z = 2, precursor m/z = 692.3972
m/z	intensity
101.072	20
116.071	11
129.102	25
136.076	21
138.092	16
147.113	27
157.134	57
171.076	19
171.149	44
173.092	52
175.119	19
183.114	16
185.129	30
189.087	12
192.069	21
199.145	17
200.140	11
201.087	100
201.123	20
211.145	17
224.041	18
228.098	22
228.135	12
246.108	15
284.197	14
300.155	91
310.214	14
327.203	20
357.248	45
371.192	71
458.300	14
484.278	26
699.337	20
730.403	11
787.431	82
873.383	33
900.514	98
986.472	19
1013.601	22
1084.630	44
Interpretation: no confident match

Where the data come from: Organism: Bacillus subtilis subsp. subtilis str. 168. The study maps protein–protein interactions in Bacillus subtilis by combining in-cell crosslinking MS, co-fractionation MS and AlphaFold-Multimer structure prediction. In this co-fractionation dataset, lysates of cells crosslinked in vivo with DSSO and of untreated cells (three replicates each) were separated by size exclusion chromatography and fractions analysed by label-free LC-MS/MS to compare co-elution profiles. Proteolysis: trypsin. Data acquired on Q Exactive.